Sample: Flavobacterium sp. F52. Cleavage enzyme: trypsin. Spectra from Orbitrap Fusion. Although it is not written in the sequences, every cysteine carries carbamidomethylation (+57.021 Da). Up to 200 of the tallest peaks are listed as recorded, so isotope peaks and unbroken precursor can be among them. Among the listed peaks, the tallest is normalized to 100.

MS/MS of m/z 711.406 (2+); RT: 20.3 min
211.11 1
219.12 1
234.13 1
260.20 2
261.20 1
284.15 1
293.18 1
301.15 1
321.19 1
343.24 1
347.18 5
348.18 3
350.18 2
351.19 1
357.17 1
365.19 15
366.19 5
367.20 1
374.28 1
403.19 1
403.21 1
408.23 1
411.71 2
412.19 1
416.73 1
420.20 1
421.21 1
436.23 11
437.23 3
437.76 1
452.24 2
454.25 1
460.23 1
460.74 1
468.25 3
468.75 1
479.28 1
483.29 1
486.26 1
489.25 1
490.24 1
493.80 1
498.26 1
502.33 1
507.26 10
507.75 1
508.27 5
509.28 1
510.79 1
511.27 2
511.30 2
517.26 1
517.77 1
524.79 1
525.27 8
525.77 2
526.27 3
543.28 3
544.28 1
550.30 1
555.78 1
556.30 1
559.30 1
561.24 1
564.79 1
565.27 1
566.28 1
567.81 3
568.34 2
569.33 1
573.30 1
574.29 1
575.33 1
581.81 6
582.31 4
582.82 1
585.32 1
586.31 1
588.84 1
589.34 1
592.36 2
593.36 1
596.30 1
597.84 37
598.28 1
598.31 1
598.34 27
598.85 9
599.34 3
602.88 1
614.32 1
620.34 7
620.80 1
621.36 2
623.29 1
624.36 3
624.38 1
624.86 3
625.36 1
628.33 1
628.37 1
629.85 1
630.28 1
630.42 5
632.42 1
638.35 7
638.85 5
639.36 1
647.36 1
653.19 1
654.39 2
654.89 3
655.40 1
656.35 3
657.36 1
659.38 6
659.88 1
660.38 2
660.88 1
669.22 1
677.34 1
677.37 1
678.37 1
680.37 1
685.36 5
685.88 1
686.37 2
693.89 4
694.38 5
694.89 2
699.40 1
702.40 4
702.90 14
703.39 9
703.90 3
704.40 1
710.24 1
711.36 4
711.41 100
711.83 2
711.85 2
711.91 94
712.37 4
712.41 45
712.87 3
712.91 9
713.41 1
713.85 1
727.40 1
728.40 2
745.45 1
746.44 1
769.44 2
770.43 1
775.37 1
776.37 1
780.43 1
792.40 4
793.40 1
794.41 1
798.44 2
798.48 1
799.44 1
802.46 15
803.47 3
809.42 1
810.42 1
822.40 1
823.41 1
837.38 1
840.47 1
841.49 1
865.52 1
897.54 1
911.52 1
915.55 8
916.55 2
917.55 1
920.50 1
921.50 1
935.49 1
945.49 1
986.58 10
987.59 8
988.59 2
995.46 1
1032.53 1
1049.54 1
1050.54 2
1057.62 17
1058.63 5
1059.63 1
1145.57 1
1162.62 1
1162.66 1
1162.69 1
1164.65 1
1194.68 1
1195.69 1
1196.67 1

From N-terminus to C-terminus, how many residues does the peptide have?
The peptide is 13 residues long.

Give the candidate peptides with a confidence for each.
NLHAAIGDKEILK [almost certain]

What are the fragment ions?
211.11 b2-NH3, 260.20 y2, 261.20 y2 iso1, 301.15 internal GDK, 347.18 b3-H2O, 357.17 internal AIGD, 365.19 b3, 366.19 b3 iso1, 408.23 a4, 436.23 b4, 452.24 b9-NH3²⁺, 460.74 b9²⁺, 486.26 internal DKEI, 489.25 b5-H2O, 490.24 b5-NH3, 493.80 y9²⁺, 502.33 y4, 507.26 b5, 508.27 b5 iso1, 525.27 b10²⁺, 525.77 b10²⁺ iso1, 526.27 b10²⁺ iso2, 573.30 b11-NH3²⁺, 581.81 b11²⁺, 582.31 b11²⁺ iso1, 582.82 b11²⁺ iso2, 588.84 y11-H2O²⁺, 589.34 y11-NH3²⁺, 592.36 a6, 593.36 a6 iso1, 597.84 y11²⁺, 598.34 y11²⁺ iso1, 598.85 y11²⁺ iso2, 620.34 b6, 629.85 b12-NH3²⁺, 630.42 y5, 638.35 b12²⁺, 638.85 b12²⁺ iso1, 639.36 b12²⁺ iso2, 654.39 y12²⁺, 677.37 b7, 678.37 b7 iso1, 702.40 prec-H2O²⁺, 702.90 prec-NH3²⁺, 703.39 prec-NH3²⁺ iso1, 703.90 prec-NH3²⁺ iso2, 711.41 prec²⁺, 711.91 prec²⁺ iso1, 712.41 prec²⁺ iso2, 712.91 prec²⁺ iso3, 745.45 y6, 775.37 b8-NH3, 792.40 b8, 793.40 b8 iso1, 794.41 b8 iso2, 802.46 y7, 803.47 y7 iso1, 897.54 y8-H2O, 915.55 y8, 916.55 y8 iso1, 917.55 y8 iso2, 920.50 b9, 921.50 b9 iso1, 986.58 y9, 987.59 y9 iso1, 988.59 y9 iso2, 1049.54 b10, 1057.62 y10, 1058.63 y10 iso1, 1059.63 y10 iso2, 1145.57 b11-NH3, 1162.62 b11, 1194.68 y11, 1195.69 y11 iso1

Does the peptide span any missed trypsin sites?
The number of missed sites is 1: after K9.

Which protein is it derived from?
ATP-dependent transporter SufC (sufC, A0A1G5BKR8, Flavobacterium anhuiense), residues 6 to 18.

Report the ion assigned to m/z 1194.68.
The peak at m/z 1194.68 is the ion y11, which here means the last 11 residues (HAAIGDKEILK), charge 1+.